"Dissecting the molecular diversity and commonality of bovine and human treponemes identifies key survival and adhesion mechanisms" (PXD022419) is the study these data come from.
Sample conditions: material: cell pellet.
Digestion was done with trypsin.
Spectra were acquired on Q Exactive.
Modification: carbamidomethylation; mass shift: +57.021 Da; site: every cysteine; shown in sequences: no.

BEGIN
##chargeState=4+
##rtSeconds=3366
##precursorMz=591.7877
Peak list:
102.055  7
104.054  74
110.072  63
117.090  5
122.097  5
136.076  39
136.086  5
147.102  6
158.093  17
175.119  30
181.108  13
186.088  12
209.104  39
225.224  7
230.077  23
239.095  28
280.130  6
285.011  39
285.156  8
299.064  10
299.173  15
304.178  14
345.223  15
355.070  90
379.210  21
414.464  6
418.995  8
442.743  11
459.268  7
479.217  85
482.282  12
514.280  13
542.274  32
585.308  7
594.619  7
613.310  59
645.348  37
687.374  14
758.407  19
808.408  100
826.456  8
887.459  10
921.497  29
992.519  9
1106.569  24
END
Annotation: 808.41 y(6) | 104.05 imm(M) | 110.07 imm(H) | 613.31 b(6) | 136.08 imm(Y) | 209.10 b(2) | 645.35 y(5) | 542.27 b(5) | 175.12 y(1) | 921.50 y(7) | 1106.57 y(9) | 230.08 int. DN | 379.21 b(4) | 158.09 y(1)-NH3 | 299.17 int. INA | 345.22 y(3) | 304.18 b(3)-H2O | 181.11 a(2) | 514.28 a(5) | 186.09 int. NA | 482.28 y(4) | 992.52 y(8) | 285.16 int. GIN
Candidate sequences:
- HAIGYAMDNDGINAIYYHGLR: firm
Formula: C105H154N30O31S
Calculated monoisotopic mass: 2363.1117 Da
Error: +4.2 ppm
Matched intensity: 64%
Bonds covered: 12 of 20